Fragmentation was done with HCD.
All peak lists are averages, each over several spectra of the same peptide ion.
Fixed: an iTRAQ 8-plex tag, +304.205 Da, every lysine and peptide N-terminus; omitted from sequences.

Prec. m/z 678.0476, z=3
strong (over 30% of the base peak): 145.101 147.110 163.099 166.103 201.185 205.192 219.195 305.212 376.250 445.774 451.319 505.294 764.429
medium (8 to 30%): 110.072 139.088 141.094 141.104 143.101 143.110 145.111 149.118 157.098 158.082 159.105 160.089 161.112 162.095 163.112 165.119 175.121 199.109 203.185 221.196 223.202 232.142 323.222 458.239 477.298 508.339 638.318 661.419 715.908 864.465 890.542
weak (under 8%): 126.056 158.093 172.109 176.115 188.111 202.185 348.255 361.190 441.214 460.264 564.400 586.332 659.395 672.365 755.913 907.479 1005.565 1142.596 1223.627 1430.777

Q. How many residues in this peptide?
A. Residues: 13.

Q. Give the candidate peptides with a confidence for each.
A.
1) AEPPTNLDKPEGR	99%

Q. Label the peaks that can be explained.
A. 505.294 is b2; 376.250 is b1; 764.429 is y11(2+); 305.212 is tag ion; 445.774 is y5(2+); 458.239 is y4; 232.142 is y2; 175.121 is y1; 890.542 is y5; 715.908 is y10(2+); 477.298 is a2; 638.318 is int. PPTNLD; 661.419 is int. LDK; 1430.777 is y10; 672.365 is precursor-17(3+); 441.214 is y4-17; 361.190 is y3; 755.913 is y11-17(2+); 1005.565 is y6; 348.255 is a1; 158.093 is y1-17; 1142.596 is b8

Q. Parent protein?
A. Bifunctional polyhydroxybutyrate synthase / ABC transporter periplasmic binding protein (ydcS, P76108), residues 23 to 35.

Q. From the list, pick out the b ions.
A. b1, b2 and b8.

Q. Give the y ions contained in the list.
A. y1, y2, y3, y4, y5, y6, y10 and y11.